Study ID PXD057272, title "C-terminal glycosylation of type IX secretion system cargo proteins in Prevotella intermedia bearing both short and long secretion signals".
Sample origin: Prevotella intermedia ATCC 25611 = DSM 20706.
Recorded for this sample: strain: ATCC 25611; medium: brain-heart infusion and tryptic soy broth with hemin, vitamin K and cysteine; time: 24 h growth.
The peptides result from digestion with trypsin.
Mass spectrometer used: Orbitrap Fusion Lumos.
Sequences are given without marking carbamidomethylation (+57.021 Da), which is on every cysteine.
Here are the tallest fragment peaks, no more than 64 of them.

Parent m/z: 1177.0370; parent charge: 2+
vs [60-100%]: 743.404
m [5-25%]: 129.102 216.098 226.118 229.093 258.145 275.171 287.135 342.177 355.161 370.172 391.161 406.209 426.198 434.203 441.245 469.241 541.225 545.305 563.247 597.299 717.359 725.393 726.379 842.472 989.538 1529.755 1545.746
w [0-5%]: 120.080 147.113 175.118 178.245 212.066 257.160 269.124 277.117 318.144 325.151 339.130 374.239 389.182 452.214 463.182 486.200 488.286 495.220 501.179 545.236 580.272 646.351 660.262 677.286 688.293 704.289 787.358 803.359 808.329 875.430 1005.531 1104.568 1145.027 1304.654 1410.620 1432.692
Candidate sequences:
  SGAAFENM(+15.99)PQEADFVPTGNVQK (prob. 0.99)
PTMs: oxidation on M8; Precursor error: -4.2 ppm; Matched intensity: 76%; Precursor neutral mass: 2352.059 Da; Order taken from the database: S1-A3, P9-Q10, E11-A12
Annotated peaks: 120.080 is Imm-F, 129.102 is y1-H2O, 147.113 is y1, 216.098 is b3, 226.118 is int(PQ), 257.160 is y2-H2O, 258.145 is y2-NH3, 269.124 is b4-H2O, 275.171 is y2, 277.117 is int(FE), 287.135 is b4, 342.177 is int(NVQ), 355.161 is int(PQE), 370.172 is int(PTGN), 374.239 is y3, 391.161 is int(FEN), 406.209 is a5, 426.198 is int(PQEA), 434.203 is b5, 463.182 is int(EADF), 469.241 is int(PTGNV), 488.286 is y4, 541.225 is int(PQEAD), 545.236 is b6-H2O, 545.305 is y5, 563.247 is b6, 597.299 is int(PTGNVQ), 646.351 is y6, 660.262 is b7-NH3, 677.286 is b7, 688.293 is int(PQEADF), 725.393 is y7-H2O, 726.379 is y7-NH3, 743.404 is y7, 842.472 is y8, 989.538 is y9, 1104.568 is y10, 1304.654 is y12, 1529.755 is y14